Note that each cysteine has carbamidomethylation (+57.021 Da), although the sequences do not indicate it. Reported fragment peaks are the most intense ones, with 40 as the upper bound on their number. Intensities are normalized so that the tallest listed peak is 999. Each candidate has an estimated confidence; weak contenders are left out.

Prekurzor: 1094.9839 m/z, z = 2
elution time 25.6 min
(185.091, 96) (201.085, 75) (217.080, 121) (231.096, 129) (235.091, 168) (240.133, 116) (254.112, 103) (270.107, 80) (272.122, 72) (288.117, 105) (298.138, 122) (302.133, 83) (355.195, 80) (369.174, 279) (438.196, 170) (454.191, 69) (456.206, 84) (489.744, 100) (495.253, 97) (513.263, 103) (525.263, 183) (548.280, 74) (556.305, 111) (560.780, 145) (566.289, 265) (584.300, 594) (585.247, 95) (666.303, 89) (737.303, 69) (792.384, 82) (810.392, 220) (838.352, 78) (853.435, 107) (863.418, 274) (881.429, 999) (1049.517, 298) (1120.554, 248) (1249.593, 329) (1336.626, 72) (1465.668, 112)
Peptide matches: {"[+26.0157]-KAEGTAPEAPAAESESTTEASE": "85%"}
Modified residues: an acetaldehyde adduct on the N-terminus
Monoisotopic mass: 2187.9655 Da
Mass error: -5.6 ppm
Matched intensity: 88%
Protein: Large ribosomal subunit protein bL17 (rplQ, A5FN14)
Location: 142-163
Taxon: Flavobacterium johnsoniae
Neutral mass: 2187.953 Da
Stretches of unproven order: K1-E3, G4-T5, P7-E8, P10-A11, S16-A20, S21-E22
Peaks accounted for: 201.085 int AE, 217.080 y2-H2O, 231.096 int TE, 235.091 y2, 240.133 int APA, 254.112 int AAE-H2O, 272.122 int AAE, 288.117 y3-H2O, 298.138 int APE, 302.133 int TEA, 355.195 b3, 369.174 int APEA, 456.206 int PAAES, 495.253 b5-H2O, 513.263 b5, 525.263 b11^2, 556.305 a6, 560.780 b12^2, 566.289 b6-H2O, 584.300 b6, 585.247 int PAAESE, 792.384 b8-H2O, 810.392 b8, 853.435 a9, 863.418 b9-H2O, 881.429 b9, 1049.517 b11, 1120.554 b12, 1249.593 b13, 1336.626 b14, 1465.668 b15

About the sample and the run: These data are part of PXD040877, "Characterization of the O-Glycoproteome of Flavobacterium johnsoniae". The sample material stems from Flavobacterium johnsoniae UW101. Recorded for this sample: strain: UW101; material: soluble fraction; extract: SDS-PAGE gel bands, trypsin digest. The peptides come from proteins digested with trypsin. MS instrument: Orbitrap Fusion Lumos.